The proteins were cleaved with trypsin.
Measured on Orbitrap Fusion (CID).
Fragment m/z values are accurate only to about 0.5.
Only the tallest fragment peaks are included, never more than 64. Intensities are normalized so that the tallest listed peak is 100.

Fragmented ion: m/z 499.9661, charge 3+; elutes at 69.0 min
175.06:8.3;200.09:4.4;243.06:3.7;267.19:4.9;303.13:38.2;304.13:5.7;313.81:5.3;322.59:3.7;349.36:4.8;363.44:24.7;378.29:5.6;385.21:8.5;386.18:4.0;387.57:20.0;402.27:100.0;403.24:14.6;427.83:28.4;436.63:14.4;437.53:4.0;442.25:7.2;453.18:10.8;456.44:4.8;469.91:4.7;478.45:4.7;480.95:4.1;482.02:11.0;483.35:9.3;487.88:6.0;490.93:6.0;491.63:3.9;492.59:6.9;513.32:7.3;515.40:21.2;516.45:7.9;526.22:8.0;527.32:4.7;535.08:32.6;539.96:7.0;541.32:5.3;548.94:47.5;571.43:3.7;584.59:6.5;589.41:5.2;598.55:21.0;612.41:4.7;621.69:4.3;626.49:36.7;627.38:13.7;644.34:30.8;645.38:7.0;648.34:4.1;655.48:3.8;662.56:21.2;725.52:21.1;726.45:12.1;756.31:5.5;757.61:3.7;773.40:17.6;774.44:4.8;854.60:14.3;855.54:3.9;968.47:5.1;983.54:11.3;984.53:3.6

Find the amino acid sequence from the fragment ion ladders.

Precursor: m/z 499.9661; charge: 3+; neutral mass: 1496.876 Da.

y ladder (C-terminus first), start = water + proton (19.018):
y1 175.06: +156.04 = R
y2 303.13: +128.07 = K/Q
y3 402.27: +99.14 = V
y4 515.40: +113.13 = L/I
y5 644.34: +128.94 = E
y6 773.40: +129.06 = E
Final y -> MH+: 724.48 = a gap that this step does not resolve

Beginning at a proton (1.007), read the b ions from the N-terminus:
b2 200.09: +199.08 = a gap consistent with A + K/Q
b4 442.25: +242.16 = a gap consistent with E + L/I, or K/Q + N
b5 513.32: +71.07 = A
b6 626.49: +113.17 = L/I
b7 725.52: +99.03 = V
b8 854.60: +129.08 = E
b9 983.54: +128.94 = E

From these steps alone: [gap 199.08][gap 242.16]ALVEELV(K/Q)R. Any L could be I.

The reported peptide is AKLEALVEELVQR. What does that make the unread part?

199.08: AK, 199.132 by calculation
242.16: LE, 242.127 by calculation
Total: 1496.856 Da calculated, 1496.876 Da from the precursor.

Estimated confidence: firm
Matched peaks: 402.27 = y3, 548.94 = b10++, 303.13 = y2, 626.49 = b6, 644.34 = y5, 427.83 = b8++ or y7-H2O++, 363.44 = b7++, 515.40 = y4, 662.56 = b12++, 725.52 = b7, 598.55 = b11++, 387.57 = y6++, 773.40 = y6, 403.24 = y3 isotope, 436.63 = y7++, 854.60 = b8, 627.38 = b6 isotope, 726.45 = b7 isotope, 983.54 = b9, 483.35 = b9-H2O++, 385.21 = y3-NH3, 175.06 = y1, 516.45 = y4 isotope, 513.32 = b5, 442.25 = b4, 645.38 = y5 isotope, 774.44 = y6 isotope, 200.09 = b2, 855.54 = b8 isotope, 984.53 = b9 isotope